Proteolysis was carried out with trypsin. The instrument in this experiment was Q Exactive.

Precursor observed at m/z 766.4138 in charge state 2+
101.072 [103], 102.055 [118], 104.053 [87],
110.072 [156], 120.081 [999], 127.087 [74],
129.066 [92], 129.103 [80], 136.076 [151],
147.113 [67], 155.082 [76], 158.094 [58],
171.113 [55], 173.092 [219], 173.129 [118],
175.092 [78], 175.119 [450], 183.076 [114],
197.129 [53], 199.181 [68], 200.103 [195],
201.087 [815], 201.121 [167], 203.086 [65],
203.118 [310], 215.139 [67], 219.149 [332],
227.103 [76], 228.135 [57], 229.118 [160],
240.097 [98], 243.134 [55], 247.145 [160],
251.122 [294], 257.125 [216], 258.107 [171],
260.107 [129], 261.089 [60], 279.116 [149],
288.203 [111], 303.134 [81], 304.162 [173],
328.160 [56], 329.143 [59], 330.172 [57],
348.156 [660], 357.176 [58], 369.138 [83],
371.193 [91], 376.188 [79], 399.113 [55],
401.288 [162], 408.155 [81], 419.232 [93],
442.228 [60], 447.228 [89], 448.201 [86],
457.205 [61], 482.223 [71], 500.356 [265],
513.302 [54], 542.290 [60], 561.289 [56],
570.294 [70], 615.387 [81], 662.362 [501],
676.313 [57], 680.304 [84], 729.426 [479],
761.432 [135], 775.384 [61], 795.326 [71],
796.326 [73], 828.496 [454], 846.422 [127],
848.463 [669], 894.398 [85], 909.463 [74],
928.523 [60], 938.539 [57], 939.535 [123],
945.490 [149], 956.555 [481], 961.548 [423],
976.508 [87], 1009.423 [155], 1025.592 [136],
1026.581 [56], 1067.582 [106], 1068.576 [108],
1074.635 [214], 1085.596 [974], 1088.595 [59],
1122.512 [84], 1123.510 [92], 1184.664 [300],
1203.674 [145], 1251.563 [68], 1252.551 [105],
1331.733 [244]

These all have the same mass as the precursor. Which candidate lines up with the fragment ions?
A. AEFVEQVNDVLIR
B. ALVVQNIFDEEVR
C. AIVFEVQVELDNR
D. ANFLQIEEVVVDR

Option A.

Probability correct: 0.99
Fragment ions:
175.119 y(1)+
288.203 y(2)+
401.288 y(3)+
500.356 y(4)+
615.387 y(5)+
729.426 y(6)+
828.496 y(7)+
956.555 y(8)+
1085.596 y(9)+
1184.664 y(10)+
1331.733 y(11)+
201.087 b(2)+
348.156 b(3)+
447.228 b(4)+
158.094 y(1)-NH3+
938.539 y(8)-H2O+
939.535 y(8)-NH3+
1067.582 y(9)-H2O+
1068.576 y(9)-NH3+
183.076 b(2)-H2O+
173.092 a(2)+
419.232 a(4)+
219.149 internal FV-CO
228.135 internal QV
229.118 internal VE
240.097 internal EQ-H2O
247.145 internal FV
258.107 internal EQ
357.176 internal VEQ
376.188 internal EFV
442.228 internal NDVL
457.205 internal QVND
101.072 immonium Q
102.055 immonium E
120.081 immonium F